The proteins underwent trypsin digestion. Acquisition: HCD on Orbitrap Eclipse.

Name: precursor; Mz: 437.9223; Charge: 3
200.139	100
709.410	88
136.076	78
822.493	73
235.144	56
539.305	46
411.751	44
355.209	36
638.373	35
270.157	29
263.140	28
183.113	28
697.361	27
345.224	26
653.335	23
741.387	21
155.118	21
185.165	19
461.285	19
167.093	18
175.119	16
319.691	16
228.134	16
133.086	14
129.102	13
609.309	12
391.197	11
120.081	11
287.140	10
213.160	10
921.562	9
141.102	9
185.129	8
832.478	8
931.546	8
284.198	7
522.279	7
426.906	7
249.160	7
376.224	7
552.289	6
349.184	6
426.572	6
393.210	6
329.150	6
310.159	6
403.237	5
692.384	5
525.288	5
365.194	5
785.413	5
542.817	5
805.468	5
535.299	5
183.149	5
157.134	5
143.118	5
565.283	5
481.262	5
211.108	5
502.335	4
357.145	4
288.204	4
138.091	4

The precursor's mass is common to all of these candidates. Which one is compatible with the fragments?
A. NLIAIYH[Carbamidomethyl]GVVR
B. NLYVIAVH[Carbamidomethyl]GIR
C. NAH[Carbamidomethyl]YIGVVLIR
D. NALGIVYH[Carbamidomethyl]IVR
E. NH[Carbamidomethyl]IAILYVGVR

Best fit: B

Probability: 90%
Peaks accounted for: 136.076 is Imm-Y; 157.134 is int IA-CO; 175.119 is y1; 185.129 is int IA; 185.165 is int VI-CO; 200.139 is a2; 211.108 is b2-NH3; 213.160 is int VI; 228.134 is b2; 235.144 is int YV-CO; 263.140 is int YV; 270.157 is y4++; 284.198 is int VIA; 288.204 is y2; 319.691 is y5++; 345.224 is y3; 355.209 is y6++; 365.194 is int AVH[Carbamidomethyl]; 376.224 is int LYV; 391.197 is b3; 403.237 is y7-NH3++; 411.751 is y7++; 461.285 is y8++; 522.279 is y4-NH3; 539.305 is y4; 542.817 is y9++; 638.373 is y5; 692.384 is y6-NH3; 709.410 is y6; 805.468 is y7-NH3; 822.493 is y7; 921.562 is y8